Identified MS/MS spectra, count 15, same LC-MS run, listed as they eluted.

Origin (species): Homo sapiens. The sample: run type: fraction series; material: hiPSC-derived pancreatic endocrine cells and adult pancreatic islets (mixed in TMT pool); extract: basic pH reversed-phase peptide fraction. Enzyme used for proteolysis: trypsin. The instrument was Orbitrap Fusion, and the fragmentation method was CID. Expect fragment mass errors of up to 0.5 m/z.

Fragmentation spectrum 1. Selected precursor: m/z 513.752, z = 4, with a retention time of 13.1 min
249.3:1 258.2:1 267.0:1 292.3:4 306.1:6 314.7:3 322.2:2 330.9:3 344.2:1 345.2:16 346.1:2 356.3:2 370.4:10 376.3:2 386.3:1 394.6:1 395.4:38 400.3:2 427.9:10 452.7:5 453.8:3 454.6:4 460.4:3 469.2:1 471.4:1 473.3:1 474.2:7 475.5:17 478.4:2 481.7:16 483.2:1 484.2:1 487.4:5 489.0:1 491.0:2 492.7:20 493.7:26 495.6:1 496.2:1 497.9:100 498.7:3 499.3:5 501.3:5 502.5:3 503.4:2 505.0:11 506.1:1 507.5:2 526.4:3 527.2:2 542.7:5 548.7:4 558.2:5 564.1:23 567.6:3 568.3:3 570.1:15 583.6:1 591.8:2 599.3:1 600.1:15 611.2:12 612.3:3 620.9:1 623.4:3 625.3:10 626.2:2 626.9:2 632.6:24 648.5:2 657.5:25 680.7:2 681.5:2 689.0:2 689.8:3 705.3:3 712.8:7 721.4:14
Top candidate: (tmt)-DEHQDFM(ox)DEQK(tmt)R
Certainty: 99%
Molecular formula: C80[13C]8H136N22[15N]2O30S; Explained intensity: 35%; Bonds covered: 7 of 11
Ion assignments: 395.4 = y(4)^2; 657.5 = y(8)^2; 632.6 = b(8)^2; 345.2 = b(1); 570.1 = y(11)^3; 600.1 = y(7)^2; 721.4 = y(9)^2 or b(4)-18; 611.2 = b(3); 370.4 = b(4)^2; 427.9 = b(5)^2; 474.2 = b(2); 501.3 = b(6)^2; 612.3 = b(3)+i; 526.4 = y(6)^2

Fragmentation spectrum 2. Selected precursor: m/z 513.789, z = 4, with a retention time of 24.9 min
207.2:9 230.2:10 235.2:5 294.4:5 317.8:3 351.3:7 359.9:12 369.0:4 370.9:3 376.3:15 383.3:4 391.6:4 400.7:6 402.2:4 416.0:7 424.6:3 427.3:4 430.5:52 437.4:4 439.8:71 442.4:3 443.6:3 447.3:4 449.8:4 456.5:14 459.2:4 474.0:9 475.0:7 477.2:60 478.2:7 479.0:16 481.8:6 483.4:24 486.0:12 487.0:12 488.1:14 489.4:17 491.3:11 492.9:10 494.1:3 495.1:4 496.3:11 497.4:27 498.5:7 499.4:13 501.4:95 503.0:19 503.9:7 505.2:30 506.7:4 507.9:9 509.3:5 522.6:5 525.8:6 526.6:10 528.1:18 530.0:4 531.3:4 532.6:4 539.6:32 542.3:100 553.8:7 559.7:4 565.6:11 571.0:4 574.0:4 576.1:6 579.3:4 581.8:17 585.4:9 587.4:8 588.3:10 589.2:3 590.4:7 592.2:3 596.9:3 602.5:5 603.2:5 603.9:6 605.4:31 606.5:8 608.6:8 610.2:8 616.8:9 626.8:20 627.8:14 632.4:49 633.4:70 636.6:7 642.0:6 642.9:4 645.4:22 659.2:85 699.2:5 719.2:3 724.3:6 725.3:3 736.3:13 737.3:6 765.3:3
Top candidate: (tmt)-ATYC(cam)K(tmt)PHMQTK(tmt)
Certainty: 99%
Molecular formula: C82[13C]12H153N20[15N]3O23S2; Explained intensity: 30%; Bonds covered: 6 of 10
Ion assignments: 542.3 = b(5)^2; 659.2 = b(7)^2; 439.8 = b(7)^3; 477.2 = y(2); 605.4 = y(3); 376.3 = y(1); 736.3 = y(4); 486.0 = y(6)^2; 587.4 = y(3)-18; 606.5 = y(3)+i; 478.2 = y(2)+i; 737.3 = y(4)+i; 402.2 = b(2)

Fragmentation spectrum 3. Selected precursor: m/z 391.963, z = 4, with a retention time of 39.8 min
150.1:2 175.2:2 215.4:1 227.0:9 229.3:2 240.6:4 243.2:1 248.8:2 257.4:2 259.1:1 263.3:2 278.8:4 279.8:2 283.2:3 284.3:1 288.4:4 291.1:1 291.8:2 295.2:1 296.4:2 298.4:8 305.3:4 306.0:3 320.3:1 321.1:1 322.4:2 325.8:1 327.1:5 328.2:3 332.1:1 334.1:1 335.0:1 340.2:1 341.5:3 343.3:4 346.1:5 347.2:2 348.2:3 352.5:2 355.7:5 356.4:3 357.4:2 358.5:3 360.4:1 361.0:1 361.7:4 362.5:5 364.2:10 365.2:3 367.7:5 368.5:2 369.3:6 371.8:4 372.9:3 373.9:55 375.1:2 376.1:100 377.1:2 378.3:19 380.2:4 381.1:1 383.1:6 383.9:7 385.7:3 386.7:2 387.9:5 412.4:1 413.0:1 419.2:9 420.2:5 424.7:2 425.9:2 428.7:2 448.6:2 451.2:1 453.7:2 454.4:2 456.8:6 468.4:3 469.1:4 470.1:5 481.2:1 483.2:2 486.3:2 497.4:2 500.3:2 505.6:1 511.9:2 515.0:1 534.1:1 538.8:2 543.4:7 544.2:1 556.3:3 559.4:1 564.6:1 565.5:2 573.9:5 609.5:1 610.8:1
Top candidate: (tmt)-LHDM(ox)LGPHMLR
Certainty: 99%
Molecular formula: C65[13C]4H114N19[15N]O17S2; Explained intensity: 3%; Bonds covered: 3 of 10
Ion assignments: 419.2 = y(3); 343.3 = b(1); 556.3 = y(4)

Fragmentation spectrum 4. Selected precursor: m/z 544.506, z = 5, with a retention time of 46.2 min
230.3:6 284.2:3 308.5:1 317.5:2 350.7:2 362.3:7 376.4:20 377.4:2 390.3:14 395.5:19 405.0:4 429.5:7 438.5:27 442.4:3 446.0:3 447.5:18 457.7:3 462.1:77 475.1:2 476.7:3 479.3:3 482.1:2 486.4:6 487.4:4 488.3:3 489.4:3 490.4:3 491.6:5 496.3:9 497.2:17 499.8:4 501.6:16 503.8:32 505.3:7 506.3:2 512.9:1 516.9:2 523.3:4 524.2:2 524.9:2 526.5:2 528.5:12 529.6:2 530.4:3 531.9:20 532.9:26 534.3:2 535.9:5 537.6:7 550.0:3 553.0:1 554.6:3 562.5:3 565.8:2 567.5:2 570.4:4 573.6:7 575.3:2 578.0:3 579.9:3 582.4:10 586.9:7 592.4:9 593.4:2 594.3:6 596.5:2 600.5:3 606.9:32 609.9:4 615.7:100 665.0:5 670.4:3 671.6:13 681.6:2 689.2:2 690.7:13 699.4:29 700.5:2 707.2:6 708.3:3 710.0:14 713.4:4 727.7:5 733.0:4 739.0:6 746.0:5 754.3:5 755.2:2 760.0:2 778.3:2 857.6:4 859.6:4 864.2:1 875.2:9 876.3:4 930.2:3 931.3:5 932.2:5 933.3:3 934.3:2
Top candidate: (tmt)-VLPGMHHPIQM(ox)K(tmt)PADSEK(tmt)
Certainty: 99%
Molecular formula: C112[13C]12H203N28[15N]3O32S2; Explained intensity: 37%; Bonds covered: 9 of 17
Ion assignments: 615.7 = b(12)^3; 699.4 = a(5); 438.5 = y(6)^2; 376.4 = y(1); 447.5 = b(10)^3; 501.6 = b(7)^2; 710.0 = b(15)^3; 671.6 = b(14)^3; 690.7 = y(8)^2; 496.3 = b(11)^3; 592.4 = y(3); 875.2 = y(6); 505.3 = y(2); 876.3 = y(6)+i; 442.4 = b(2); 377.4 = y(1)+i; 506.3 = y(2)+i; 593.4 = y(3)+i

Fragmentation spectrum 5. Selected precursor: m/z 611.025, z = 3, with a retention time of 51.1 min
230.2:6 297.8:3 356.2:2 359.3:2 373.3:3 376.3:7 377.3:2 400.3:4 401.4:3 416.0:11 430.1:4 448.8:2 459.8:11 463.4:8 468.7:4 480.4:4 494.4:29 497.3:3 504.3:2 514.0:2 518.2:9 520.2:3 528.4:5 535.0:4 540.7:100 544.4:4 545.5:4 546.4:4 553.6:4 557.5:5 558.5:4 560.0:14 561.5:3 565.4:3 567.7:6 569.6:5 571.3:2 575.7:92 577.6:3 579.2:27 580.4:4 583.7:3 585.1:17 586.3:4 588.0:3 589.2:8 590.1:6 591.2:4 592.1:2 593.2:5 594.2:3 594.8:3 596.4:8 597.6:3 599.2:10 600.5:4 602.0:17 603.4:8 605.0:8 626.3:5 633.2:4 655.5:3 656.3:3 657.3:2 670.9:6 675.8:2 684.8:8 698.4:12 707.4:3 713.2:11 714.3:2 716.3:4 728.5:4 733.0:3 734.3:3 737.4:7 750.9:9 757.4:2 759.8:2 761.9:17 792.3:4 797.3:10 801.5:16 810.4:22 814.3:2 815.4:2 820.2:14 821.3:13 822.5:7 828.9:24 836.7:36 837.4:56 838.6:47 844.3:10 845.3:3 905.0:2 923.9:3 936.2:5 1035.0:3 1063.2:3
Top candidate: (tmt)-TGK(tmt)LEMSYSK(tmt)
Certainty: 90%
Molecular formula: C73[13C]12H142N15[15N]3O23S; Explained intensity: 9%; Bonds covered: 6 of 9
Ion assignments: 494.4 = b(5)^2; 560.0 = b(6)^2; 844.3 = y(5); 750.9 = y(9)^2; 463.4 = y(2); 376.3 = y(1); 626.3 = y(3); 845.3 = y(5)+i; 377.3 = y(1)+i

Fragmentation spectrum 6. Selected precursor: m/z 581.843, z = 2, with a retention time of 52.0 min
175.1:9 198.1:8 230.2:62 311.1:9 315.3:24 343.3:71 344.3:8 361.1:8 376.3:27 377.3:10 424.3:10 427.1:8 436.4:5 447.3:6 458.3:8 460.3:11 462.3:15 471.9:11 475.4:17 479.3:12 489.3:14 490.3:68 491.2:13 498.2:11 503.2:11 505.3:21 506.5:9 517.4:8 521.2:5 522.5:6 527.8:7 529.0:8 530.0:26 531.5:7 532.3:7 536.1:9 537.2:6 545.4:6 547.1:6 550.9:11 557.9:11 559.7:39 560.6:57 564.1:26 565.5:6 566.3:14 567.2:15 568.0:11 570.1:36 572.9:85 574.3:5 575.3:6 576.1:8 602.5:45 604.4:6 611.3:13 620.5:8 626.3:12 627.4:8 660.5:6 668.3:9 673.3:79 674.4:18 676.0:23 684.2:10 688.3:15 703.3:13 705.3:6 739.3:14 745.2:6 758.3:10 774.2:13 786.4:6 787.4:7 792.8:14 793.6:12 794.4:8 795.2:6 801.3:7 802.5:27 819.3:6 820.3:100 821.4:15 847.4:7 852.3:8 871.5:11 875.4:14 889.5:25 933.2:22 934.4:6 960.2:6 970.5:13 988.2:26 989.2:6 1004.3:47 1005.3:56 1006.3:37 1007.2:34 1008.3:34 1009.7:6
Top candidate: (tmt)-LFPTGGSVR
Certainty: 99%
Molecular formula: C50[13C]4H88N13[15N]O14; Explained intensity: 35%; Bonds covered: 8 of 8
Ion assignments: 820.3 = y(8); 572.9 = p-18^2; 673.3 = y(7); 343.3 = b(1); 490.3 = b(2); 802.5 = b(6); 889.5 = b(7); 315.3 = a(1); 674.4 = y(7)+i; 475.4 = y(5); 688.3 = b(4); 462.3 = a(2); 821.4 = y(8)+i; 491.2 = b(2)+i; 970.5 = b(8)-18; 871.5 = b(7)-18; 175.1 = y(1); 576.1 = y(6); 361.1 = y(3); 660.5 = a(4); 745.2 = b(5)

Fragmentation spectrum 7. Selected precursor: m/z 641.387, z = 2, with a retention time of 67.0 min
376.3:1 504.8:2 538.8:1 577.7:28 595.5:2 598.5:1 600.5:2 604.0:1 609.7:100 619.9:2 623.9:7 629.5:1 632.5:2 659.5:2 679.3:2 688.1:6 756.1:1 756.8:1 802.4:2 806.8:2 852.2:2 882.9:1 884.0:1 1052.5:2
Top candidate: (tmt)-M(ox)VM(ox)LGLK(tmt)
Certainty: 90%
Molecular formula: C51[13C]8H106N10[15N]2O14S2; Explained intensity: 1%; Bonds covered: 1 of 6
Ion assignments: 806.8 = y(5)

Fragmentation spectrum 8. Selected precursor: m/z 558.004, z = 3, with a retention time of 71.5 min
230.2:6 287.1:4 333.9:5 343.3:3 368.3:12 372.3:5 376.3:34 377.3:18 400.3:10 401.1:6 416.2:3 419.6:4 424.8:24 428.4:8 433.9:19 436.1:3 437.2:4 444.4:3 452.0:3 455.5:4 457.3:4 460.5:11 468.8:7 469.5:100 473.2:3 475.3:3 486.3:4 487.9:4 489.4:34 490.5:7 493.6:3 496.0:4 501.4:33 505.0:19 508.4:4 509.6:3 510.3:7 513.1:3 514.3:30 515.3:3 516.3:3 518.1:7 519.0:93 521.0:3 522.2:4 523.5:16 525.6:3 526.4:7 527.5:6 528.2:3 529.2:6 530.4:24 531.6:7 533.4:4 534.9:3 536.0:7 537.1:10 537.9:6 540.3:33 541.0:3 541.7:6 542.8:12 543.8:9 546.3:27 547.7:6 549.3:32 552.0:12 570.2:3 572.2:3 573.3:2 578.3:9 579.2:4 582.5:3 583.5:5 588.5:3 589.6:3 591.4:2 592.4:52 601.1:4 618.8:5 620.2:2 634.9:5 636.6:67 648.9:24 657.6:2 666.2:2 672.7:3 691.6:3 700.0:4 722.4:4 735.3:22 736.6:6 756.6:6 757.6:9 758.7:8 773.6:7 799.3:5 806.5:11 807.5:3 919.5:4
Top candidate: (tmt)-NANHSLAVFIK(tmt)
Certainty: 99%
Molecular formula: C71[13C]8H128N18[15N]2O19; Explained intensity: 50%; Bonds covered: 6 of 10
Ion assignments: 469.5 = b(7)^2; 519.0 = b(8)^2; 636.6 = y(3); 592.4 = b(9)^2; 376.3 = y(1); 489.4 = y(2); 501.4 = a(3); 648.9 = b(10)^2; 424.8 = b(6)-18^2; 735.3 = b(5)-18 or y(4); 433.9 = b(6)^2; 552.0 = p-18^3; 368.3 = b(5)-18^2 or y(4)^2; 806.5 = y(5); 460.5 = y(6)^2; 490.5 = y(2)+i; 807.5 = y(5)+i

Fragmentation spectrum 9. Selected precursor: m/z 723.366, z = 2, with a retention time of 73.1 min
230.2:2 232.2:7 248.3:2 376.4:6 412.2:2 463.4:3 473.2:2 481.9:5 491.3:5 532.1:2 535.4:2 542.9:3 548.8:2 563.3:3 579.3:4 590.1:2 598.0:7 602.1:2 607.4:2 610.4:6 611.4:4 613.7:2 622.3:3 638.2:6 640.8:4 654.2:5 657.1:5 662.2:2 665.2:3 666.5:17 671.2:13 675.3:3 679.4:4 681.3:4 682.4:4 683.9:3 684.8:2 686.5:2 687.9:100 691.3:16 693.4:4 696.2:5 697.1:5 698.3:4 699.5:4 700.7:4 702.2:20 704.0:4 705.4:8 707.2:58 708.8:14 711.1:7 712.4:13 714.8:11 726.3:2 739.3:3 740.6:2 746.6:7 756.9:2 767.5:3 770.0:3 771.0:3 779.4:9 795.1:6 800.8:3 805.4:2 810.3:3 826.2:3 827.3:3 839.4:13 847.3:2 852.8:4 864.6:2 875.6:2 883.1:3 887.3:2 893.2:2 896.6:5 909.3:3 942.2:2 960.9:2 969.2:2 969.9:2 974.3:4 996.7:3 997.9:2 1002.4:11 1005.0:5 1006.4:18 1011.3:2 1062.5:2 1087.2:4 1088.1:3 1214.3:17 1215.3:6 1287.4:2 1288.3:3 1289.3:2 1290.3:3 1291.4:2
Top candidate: (tmt)-EGFYLYPDGR
Certainty: 90%
Molecular formula: C65[13C]4H97N14[15N]O19; Explained intensity: 9%; Bonds covered: 4 of 9
Ion assignments: 1214.3 = b(8); 839.4 = b(5); 1002.4 = b(6); 232.2 = y(2); 1215.3 = b(8)+i; 563.3 = b(3); 607.4 = y(5)

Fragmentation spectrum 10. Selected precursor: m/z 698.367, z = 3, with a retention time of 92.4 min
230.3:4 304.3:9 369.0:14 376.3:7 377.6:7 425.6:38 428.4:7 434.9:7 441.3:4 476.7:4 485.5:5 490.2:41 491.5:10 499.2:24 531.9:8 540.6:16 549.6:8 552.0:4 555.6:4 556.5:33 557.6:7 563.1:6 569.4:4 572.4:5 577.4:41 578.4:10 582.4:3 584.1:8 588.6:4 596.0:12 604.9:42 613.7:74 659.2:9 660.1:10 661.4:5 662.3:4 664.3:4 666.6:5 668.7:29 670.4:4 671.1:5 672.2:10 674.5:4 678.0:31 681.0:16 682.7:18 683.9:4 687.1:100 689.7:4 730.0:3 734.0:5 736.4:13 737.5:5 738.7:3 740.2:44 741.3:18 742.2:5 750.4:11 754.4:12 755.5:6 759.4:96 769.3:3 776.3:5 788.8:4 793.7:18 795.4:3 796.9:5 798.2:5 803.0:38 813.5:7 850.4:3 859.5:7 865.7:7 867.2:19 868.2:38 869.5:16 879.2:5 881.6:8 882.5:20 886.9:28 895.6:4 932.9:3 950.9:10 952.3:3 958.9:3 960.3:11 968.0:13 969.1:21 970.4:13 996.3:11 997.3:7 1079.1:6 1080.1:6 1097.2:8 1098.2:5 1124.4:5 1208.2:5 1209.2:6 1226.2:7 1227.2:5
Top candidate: (tmt)-VVQPTLEQTQYSWER
Certainty: 99%
Molecular formula: C91[13C]4H146N23[15N]O29; Explained intensity: 31%; Bonds covered: 9 of 14
Ion assignments: 613.7 = y(9)^2 or b(9)^2; 740.2 = y(5); 577.4 = y(4); 490.2 = y(3); 868.2 = y(6); 556.5 = b(3); 499.2 = b(7)^2; 867.2 = b(6); 741.3 = y(5)+i; 736.4 = b(5)-18; 754.4 = b(5); 960.3 = b(14)^2; 578.4 = y(4)+i; 950.9 = b(14)-18^2; 549.6 = y(8)^2; 557.6 = b(3)+i; 755.5 = b(5)+i; 737.5 = b(5)-18+i; 670.4 = y(10)^2; 769.3 = y(12)^2

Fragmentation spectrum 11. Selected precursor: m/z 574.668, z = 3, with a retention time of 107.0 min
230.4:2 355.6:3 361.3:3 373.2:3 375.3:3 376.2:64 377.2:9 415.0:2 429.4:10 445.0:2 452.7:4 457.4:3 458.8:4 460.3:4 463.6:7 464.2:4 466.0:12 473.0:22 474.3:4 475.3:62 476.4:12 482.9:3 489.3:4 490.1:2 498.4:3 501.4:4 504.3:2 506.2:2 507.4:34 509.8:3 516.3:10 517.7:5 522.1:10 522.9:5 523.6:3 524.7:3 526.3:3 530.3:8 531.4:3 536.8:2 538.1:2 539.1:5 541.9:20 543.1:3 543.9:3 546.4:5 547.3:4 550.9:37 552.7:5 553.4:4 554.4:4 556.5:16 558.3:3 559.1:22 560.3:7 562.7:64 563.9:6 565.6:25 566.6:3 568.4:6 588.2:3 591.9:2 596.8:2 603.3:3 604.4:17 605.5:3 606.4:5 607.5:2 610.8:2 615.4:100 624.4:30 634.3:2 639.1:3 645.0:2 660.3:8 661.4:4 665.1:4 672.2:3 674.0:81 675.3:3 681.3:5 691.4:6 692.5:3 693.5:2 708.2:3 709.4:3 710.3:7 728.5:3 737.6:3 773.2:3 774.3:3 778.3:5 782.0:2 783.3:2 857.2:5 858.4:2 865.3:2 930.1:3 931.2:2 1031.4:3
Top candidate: (tmt)-GPLAAAFSSSEVK(tmt)
Certainty: 99%
Molecular formula: C72[13C]8H130N16[15N]2O23; Explained intensity: 50%; Bonds covered: 7 of 12
Ion assignments: 615.4 = b(11)-18^2; 674.0 = b(12)^2; 376.2 = y(1); 475.3 = y(2); 550.9 = b(10)-18^2; 624.4 = b(11)^2; 473.0 = b(8)^2; 604.4 = y(3); 476.4 = y(2)+i; 429.4 = b(7)^2; 516.3 = b(9)^2; 377.2 = y(1)+i; 691.4 = y(4); 568.4 = b(4); 605.5 = y(3)+i; 692.5 = y(4)+i

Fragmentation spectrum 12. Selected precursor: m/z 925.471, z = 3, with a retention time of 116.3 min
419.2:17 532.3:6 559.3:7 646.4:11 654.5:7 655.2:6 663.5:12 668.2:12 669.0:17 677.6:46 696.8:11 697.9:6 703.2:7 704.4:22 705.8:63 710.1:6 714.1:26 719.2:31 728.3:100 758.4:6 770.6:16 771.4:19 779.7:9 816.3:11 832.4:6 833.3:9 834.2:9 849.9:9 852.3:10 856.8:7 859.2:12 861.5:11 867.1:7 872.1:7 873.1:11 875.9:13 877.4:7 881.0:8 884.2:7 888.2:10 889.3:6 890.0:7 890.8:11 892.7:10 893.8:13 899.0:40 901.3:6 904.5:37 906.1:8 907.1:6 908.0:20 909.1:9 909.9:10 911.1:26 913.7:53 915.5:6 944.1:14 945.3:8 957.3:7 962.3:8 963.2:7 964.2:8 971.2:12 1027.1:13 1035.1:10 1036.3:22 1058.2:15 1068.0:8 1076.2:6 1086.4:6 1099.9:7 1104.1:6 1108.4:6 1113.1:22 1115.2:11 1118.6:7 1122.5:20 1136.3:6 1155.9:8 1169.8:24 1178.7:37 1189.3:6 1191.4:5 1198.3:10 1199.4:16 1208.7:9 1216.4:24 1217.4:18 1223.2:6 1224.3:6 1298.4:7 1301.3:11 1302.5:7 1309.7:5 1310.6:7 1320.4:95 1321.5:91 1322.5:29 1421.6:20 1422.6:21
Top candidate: (tmt)-ESIGSLQNGTHTPSTAMETAIPFR
Certainty: 99%
Molecular formula: C116[13C]4H193N32[15N]O40S; Explained intensity: 40%; Bonds covered: 13 of 23
Ion assignments: 728.3 = b(12)^2; 1320.4 = y(12); 1321.5 = y(12)+i; 677.6 = b(11)^2; 1178.7 = b(21)^2; 1113.1 = b(20)-18^2; 704.4 = y(6); 1036.3 = y(19)^2 or b(18)^2; 1422.6 = y(13)+i; 1421.6 = y(13); 1122.5 = b(20)^2; 419.2 = y(3); 1027.1 = b(18)-18^2; 859.2 = y(16)^2; 816.3 = b(6) or y(7)-17; 861.5 = b(15)-18^2; 833.3 = y(7); 1208.7 = y(23)^2; 779.7 = y(14)^2; 906.1 = b(16)^2; 703.2 = b(5); 559.3 = b(3); 1086.4 = b(19)^2; 1108.4 = y(21)^2; 532.3 = y(4)

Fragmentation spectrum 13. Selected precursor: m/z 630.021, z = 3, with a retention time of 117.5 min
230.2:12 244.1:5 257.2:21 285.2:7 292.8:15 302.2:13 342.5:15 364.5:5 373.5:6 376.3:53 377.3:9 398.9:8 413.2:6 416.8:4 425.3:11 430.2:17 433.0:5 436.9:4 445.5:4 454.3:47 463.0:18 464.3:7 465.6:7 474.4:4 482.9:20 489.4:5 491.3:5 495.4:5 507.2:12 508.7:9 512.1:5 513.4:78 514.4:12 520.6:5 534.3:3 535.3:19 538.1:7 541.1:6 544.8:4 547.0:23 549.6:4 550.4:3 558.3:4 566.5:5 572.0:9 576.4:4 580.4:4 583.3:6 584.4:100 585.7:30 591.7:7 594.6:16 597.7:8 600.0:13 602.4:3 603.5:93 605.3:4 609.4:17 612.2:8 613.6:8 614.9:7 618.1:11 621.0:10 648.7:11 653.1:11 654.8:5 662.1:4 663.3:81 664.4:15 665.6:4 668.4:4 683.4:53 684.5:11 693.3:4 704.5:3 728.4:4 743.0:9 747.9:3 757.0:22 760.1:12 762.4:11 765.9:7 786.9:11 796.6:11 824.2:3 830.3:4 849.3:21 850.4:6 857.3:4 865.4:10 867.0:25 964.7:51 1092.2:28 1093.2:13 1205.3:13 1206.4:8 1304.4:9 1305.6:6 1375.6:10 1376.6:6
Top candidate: (tmt)-SFAQWDQLVAHK(tmt)
Certainty: 99%
Molecular formula: C82[13C]8H136N20[15N]2O22; Explained intensity: 59%; Bonds covered: 11 of 11
Ion assignments: 584.4 = y(3); 603.5 = b(8)^2; 663.3 = b(4); 513.4 = y(2); 376.3 = y(1); 683.4 = y(4); 964.7 = b(6); 547.0 = b(7)^2; 757.0 = b(11)^2; 849.3 = b(5); 257.2 = y(2)^2; 482.9 = b(6)^2; 535.3 = b(3); 463.0 = y(6)^2; 594.6 = b(8)-18^2; 342.5 = y(4)^2; 664.4 = b(4)+i; 292.8 = y(3)^2; 514.4 = y(2)+i; 786.9 = y(11)^2; 653.1 = b(9)^2; 684.5 = y(4)+i; 796.6 = y(5); 1375.6 = b(10); 377.3 = y(1)+i; 613.6 = y(8)^2; 464.3 = b(2); 1376.6 = b(10)+i; 850.4 = b(5)+i; 495.4 = y(2)-18; 520.6 = y(7)^2

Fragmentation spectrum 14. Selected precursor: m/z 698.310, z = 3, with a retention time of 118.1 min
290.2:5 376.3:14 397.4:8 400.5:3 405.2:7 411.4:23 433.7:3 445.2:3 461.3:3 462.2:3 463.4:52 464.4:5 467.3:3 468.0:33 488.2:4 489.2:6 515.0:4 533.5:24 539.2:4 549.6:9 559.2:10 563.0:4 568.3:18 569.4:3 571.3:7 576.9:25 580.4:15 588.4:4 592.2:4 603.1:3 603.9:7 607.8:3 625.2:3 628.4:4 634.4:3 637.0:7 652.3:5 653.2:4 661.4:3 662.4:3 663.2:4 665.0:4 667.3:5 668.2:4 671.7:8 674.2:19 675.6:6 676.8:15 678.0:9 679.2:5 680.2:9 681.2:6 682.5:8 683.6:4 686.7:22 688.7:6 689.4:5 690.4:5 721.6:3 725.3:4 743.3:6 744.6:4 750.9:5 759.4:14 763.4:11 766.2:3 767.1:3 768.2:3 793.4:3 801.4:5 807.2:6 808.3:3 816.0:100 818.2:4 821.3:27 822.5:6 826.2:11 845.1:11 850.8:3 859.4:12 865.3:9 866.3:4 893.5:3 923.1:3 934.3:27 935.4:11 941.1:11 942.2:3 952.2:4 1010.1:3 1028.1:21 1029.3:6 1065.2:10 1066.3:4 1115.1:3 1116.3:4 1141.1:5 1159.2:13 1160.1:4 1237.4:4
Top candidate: (tmt)-GLC(cam)NFLMSDEEYDDR
Certainty: 99%
Molecular formula: C85[13C]4H134N21[15N]O32S2; Explained intensity: 32%; Bonds covered: 8 of 14
Ion assignments: 468.0 = b(6)^2; 821.3 = b(5); 934.3 = b(6); 576.9 = b(8)^2; 533.5 = b(7)^2; 1028.1 = y(8); 674.2 = b(4); 580.4 = y(9)^2; 1159.2 = y(9); 826.2 = y(6); 763.4 = b(11)^2; 935.4 = b(6)+i; 941.1 = y(7); 845.1 = b(12)^2; 1065.2 = b(7); 1029.3 = y(8)+i; 1066.3 = b(7)+i; 1160.1 = y(9)+i; 942.2 = y(7)+i

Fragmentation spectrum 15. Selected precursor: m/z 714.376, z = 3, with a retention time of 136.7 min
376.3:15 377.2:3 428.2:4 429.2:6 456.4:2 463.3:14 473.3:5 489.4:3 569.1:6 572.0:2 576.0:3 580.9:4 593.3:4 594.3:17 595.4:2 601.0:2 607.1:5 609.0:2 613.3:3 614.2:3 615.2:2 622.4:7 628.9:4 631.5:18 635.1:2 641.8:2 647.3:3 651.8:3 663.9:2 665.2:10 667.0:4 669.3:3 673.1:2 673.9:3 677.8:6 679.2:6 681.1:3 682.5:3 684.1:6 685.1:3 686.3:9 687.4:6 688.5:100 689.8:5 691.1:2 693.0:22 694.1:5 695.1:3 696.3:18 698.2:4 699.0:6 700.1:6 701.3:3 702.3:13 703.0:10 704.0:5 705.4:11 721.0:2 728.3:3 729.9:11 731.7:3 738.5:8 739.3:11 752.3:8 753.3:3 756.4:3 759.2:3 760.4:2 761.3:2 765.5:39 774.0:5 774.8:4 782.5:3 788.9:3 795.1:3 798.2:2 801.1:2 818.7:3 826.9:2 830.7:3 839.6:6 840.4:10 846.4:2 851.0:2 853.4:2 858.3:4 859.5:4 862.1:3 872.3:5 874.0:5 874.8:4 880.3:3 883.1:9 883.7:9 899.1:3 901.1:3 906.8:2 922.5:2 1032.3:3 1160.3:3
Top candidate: (tmt)-LWTELC(cam)QTQSAMSK(tmt)
Certainty: 90%
Molecular formula: C87[13C]8H155N21[15N]2O28S2; Explained intensity: 25%; Bonds covered: 6 of 13
Ion assignments: 765.5 = b(11)-18^2; 631.5 = b(8)^2; 594.3 = y(3); 376.3 = y(1); 463.3 = y(2); 739.3 = b(10)^2; 729.9 = b(10)-18^2; 686.3 = b(9)-18^2; 883.7 = b(13)^2; 752.3 = y(5); 377.2 = y(1)+i; 753.3 = y(5)+i; 595.4 = y(3)+i